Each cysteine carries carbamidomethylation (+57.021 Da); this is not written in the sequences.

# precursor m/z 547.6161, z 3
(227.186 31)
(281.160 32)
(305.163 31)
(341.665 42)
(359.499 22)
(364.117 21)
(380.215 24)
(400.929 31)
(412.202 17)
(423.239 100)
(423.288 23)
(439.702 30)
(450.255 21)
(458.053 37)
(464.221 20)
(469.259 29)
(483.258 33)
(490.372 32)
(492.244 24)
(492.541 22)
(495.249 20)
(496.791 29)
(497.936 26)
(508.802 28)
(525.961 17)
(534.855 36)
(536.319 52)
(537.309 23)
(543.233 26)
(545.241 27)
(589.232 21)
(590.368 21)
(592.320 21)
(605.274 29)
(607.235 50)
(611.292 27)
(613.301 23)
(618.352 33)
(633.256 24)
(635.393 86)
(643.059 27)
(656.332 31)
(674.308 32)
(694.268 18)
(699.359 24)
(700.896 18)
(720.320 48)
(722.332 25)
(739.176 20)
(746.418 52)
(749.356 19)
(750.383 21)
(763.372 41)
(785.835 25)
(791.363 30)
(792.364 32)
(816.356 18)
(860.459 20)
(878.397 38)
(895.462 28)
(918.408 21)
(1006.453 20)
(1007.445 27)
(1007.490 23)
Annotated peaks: 305.163 is y2-NH3+, 364.117 is internal DM[Oxidation]T, 423.239 is y3+, 439.702 is b8++, 508.802 is y9-H2O++, 536.319 is y4+, 589.232 is b5-H2O+, 607.235 is b5+, 635.393 is y5+, 699.359 is y12++, 720.320 is b6+, 746.418 is y6-NH3+, 763.372 is a7+, 791.363 is b7+, 878.397 is b8+, 1006.453 is b9+
Possible peptides:
#1 KDDM[Oxidation]TLASQVLTFR	almost certain, 99%
Formula: C70H117N19O24S
Calculated monoisotopic mass: 1639.8240 Da
Error: +1.5 ppm
Bond coverage: 8 of 13

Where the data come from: The protease here was trypsin. The spectra were recorded on timsTOF Pro.